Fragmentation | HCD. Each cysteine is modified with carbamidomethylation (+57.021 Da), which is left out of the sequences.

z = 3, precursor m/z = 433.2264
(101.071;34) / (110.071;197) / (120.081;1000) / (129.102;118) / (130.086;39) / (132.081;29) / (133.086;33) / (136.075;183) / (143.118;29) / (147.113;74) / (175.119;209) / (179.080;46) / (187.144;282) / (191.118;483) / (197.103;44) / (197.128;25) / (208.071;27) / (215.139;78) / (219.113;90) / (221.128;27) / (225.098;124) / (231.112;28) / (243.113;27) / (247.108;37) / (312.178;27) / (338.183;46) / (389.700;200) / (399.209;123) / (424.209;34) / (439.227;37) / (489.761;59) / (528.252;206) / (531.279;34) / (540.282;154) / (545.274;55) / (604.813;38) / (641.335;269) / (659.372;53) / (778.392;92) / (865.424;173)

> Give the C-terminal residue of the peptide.
R (arginine).

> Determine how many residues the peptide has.
11 residues in total.

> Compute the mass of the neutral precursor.
The calculation (m/z − 1.00728) × 3 returns 1296.657 Da.

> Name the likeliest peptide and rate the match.
AFTLSHLESHR
ID confidence: 0.99

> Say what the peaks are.
H immonium = 110.07; F immonium = 120.08; y1 = 175.12; int TL-CO = 187.14; a2 = 191.12; int SH-CO = 197.10; int TL-H2O = 197.13; int TL = 215.14; b2 = 219.11; int SH = 225.10; y2 = 312.18; int LSH = 338.18; y6^2 = 389.70; y3 = 399.21; y7-H2O^2 = 424.21; int TLSH = 439.23; y8^2 = 489.76; y4 = 528.25; y9-H2O^2 = 531.28; y9^2 = 540.28; y10-H2O^2 = 604.81; y5 = 641.34; y6 = 778.39; y7 = 865.42